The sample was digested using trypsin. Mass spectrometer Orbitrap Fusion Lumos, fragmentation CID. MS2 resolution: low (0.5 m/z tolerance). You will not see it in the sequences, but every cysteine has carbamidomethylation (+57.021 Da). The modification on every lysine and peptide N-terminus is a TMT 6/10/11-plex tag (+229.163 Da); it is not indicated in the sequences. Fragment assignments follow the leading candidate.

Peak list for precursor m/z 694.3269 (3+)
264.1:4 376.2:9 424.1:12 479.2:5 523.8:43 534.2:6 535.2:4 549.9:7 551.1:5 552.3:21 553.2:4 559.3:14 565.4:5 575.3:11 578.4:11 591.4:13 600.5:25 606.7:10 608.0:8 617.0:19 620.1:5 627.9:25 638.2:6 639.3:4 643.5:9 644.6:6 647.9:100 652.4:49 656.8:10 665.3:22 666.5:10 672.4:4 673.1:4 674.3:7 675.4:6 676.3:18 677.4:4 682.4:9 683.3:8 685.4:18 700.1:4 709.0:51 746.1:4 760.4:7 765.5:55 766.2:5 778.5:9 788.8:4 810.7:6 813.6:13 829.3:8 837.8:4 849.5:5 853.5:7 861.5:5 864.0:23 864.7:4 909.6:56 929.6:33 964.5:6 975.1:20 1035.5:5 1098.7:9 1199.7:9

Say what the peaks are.
y2 (264.1); y3 (424.1); b8²⁺ (523.8); y4-H2O (534.2); y4 (552.3); y4 M+1 (553.2); b9²⁺ (559.3); b4 (600.5); b10-H2O²⁺ (608.0); b10²⁺ (617.0); b11-H2O²⁺ (643.5); b11²⁺ (652.4); y5 (665.3); b12²⁺ (709.0); b13²⁺ (765.5); y6 (778.5); y7 (849.5); b6 (861.5); b15²⁺ (909.6); y8 (964.5); b16²⁺ (975.1); y9 (1035.5)

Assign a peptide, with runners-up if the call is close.
* GIEACTNAADALLQCMN | 0.99

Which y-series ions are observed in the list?
y2, y3, y4, y5, y6, y7, y8 and y9.